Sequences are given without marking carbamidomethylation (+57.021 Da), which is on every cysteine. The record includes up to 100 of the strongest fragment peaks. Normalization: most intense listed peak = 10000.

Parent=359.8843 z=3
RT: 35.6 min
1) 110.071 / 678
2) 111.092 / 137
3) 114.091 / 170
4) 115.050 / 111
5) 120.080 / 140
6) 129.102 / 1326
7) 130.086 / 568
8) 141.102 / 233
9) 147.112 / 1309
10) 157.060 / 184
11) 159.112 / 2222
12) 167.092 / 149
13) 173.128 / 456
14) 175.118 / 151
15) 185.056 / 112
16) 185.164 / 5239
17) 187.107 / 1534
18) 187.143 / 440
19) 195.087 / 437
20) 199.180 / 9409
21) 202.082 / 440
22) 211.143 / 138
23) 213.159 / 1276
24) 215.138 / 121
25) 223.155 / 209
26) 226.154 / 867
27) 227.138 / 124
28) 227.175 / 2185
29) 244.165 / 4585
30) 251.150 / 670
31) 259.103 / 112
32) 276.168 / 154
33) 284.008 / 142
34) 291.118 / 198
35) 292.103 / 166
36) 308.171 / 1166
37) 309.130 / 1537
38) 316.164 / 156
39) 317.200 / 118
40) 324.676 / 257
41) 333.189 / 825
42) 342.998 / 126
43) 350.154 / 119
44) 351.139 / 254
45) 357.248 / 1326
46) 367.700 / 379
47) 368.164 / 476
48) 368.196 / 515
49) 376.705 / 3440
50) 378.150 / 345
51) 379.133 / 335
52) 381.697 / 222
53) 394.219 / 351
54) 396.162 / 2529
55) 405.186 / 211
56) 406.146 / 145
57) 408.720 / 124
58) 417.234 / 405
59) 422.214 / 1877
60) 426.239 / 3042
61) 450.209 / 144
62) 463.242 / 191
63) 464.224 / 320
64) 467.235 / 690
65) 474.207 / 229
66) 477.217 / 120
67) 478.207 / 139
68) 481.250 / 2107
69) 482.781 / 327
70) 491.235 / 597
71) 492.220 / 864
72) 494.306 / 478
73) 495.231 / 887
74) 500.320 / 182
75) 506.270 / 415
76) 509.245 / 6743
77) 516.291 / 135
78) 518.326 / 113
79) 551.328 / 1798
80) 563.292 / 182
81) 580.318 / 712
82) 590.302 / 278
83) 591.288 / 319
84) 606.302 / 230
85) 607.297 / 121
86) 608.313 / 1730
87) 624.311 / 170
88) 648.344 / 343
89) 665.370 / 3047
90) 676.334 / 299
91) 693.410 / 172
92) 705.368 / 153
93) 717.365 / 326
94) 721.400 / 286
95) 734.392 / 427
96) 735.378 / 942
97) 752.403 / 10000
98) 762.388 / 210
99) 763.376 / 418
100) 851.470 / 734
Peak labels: 147.112 (y1), 244.165 (y2), 357.248 (y3), 494.306 (y4), 551.328 (y5), 276.168 (y5++), 665.370 (y6), 333.189 (y6++), 752.403 (y7), 376.705 (y7++), 851.470 (y8), 426.239 (y8++), 482.781 (y9++), 227.175 (b2), 721.400 (b7), 129.102 (y1-H2O), 130.086 (y1-NH3), 226.154 (y2-H2O), 227.138 (y2-NH3), 648.344 (y6-NH3), 324.676 (y6-NH3++), 734.392 (y7-H2O), 735.378 (y7-NH3), 367.700 (y7-H2O++), 368.196 (y7-NH3++), 417.234 (y8-H2O++), 199.180 (a2), 159.112 (int. VS-CO), 167.092 (int. GH-CO), 185.164 (int. LV-CO), 187.107 (int. VS), 195.087 (int. GH), 202.082 (int. SN), 211.143 (int. LP), 213.159 (int. LV), 223.155 (int. HL-CO), 251.150 (int. HL), 259.103 (int. SNG), 308.171 (int. GHL), 309.130 (int. NGH), 396.162 (int. SNGH), 422.214 (int. NGHL), 110.071 (H immonium)
Leading candidate: LLVSNGHLPK
Assignment confidence: 0.99
Formula: C49H84N14O13
Monoisotopic mass: 1076.6342 Da
Mass error: -2.9 ppm
Explained intensity: 74%
Protein match: Leucine-rich repeats and immunoglobulin-like domains protein 1 (LRIG1, Q96JA1)
Observed mass: 1076.631 Da
Residues the ladder does not order: none

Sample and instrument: Taxonomy: Homo sapiens. The peptide ions were fragmented by HCD.